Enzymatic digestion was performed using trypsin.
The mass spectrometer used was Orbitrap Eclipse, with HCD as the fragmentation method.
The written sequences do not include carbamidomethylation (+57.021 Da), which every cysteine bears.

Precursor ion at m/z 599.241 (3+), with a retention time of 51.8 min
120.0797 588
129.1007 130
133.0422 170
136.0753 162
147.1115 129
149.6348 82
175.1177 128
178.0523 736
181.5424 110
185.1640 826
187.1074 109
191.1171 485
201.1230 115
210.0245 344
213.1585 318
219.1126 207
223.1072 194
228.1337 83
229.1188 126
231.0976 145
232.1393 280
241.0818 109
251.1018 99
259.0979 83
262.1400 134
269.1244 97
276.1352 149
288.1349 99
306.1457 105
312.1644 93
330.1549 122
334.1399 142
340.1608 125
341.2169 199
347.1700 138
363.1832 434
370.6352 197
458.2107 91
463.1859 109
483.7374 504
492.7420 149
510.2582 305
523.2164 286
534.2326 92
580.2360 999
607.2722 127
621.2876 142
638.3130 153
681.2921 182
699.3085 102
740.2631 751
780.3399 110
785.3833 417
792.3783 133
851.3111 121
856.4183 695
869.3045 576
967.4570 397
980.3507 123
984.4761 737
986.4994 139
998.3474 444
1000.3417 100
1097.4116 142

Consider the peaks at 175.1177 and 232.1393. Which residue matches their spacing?
gap=57.0216; residue=glycine (G); residue mass=57.0215

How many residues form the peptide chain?
Peptide length = 15 residues.

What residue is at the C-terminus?
Arginine, written R.

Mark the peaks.
580.24	y5
740.26	y6
120.08	imm. F
869.30	y7
191.12	a2
998.35	y8
363.18	y3
523.22	y4
232.14	y2
219.11	b2
370.64	y6^2+
223.11	SY-CO internal
681.29	b6-H2O
133.04	imm. C(cam)
136.08	imm. Y
231.10	TE internal
1097.41	y9
175.12	y1
229.12	EV internal
980.35	y8-H2O
851.31	y7-H2O
201.12	EV-CO internal
306.15	b3
699.31	b6
251.10	SY internal
288.13	b3-H2O

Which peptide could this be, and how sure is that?
1. AFSYTEVEECGCMGR (prob. 0.99)
Probable co-eluting peptide: LVQAFQFTDK (2+), giving y1 147.11, b2 213.16, y2 262.14, b3 341.22, y4 510.26, y5 638.31, y6 785.38, y7 856.42, y8 984.48